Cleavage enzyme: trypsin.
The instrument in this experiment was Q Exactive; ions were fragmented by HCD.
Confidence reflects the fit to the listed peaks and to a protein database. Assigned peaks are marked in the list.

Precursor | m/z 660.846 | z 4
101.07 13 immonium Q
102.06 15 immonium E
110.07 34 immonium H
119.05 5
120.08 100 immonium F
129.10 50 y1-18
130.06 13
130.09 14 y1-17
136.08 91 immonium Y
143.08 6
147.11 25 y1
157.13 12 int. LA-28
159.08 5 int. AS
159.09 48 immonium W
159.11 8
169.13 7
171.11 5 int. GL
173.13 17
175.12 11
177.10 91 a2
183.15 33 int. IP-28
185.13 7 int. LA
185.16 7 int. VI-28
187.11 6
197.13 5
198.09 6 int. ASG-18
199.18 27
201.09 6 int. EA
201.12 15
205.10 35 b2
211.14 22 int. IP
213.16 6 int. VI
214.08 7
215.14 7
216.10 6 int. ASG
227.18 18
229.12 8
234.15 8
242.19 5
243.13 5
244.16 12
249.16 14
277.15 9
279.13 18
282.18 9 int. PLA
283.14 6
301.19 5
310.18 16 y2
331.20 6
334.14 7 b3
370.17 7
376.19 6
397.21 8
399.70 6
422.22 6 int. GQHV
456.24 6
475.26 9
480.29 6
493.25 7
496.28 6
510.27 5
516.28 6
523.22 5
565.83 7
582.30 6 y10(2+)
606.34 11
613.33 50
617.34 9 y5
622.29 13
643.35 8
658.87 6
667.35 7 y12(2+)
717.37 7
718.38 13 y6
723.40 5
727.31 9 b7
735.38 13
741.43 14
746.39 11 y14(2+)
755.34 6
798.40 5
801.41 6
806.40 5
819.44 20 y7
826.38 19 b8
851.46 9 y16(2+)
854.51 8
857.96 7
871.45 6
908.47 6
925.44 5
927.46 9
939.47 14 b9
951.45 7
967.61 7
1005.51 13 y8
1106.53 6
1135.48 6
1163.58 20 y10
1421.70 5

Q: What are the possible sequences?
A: GFEAGQHVIPLASGLGTWTTHAVYK (0.99)

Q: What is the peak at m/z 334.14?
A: Ion b3 is the peak at m/z 334.14: the first 3 residues (GFE), charge 1+.

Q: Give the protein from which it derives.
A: Enoyl-[acyl-carrier-protein] reductase, mitochondrial (Mecr, Q9V6U9), residues 101 to 125; number of other genes with the same peptide: 1.

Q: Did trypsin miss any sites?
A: No.

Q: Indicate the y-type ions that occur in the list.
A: y1, y2, y5, y6, y7, y8, y10, y12, y14 and y16.